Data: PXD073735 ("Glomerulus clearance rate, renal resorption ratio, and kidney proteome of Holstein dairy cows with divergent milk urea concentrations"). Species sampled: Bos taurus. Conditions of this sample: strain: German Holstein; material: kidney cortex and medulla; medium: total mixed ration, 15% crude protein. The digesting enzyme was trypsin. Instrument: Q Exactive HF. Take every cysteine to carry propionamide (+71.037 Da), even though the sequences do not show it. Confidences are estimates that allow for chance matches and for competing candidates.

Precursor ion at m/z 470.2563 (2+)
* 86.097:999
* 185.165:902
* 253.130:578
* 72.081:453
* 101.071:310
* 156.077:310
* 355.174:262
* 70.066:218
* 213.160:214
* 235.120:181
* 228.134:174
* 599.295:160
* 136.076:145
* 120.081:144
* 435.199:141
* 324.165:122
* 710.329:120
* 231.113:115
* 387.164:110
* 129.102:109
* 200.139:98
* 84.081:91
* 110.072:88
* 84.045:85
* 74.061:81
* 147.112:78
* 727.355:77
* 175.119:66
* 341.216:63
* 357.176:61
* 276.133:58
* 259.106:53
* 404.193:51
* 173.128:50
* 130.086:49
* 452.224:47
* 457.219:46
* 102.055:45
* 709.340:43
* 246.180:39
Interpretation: LVQFQAPH
Confidence in the match: secure, 99%
Modifications: none
Formula: C44H66N12O11
Theoretical neutral mass: 938.4974 Da
Precursor mass error: +0.7 ppm
Backbone bonds with an ion: 6 of 7
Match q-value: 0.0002
Neutral mass: 938.498 Da
Stretches of unproven order: L1-V2
Labelled peaks: 86.097 is L/I immonium, 185.165 is a2+, 253.130 is y2+, 72.081 is V immonium, 101.071 is Q immonium, 156.077 is y1+, 70.066 is P immonium, 213.160 is b2+, 235.120 is y2-H2O+, 228.134 is internal VQ, 599.295 is y5+, 120.081 is F immonium, 435.199 is y4-NH3+, 324.165 is y3+, 710.329 is y6-NH3+, 200.139 is internal VQ-CO, 110.072 is H immonium, 84.045 is Q-NH3 immonium, 727.355 is y6+, 341.216 is b3+, 276.133 is internal QF, 404.193 is internal QFQ, 452.224 is y4+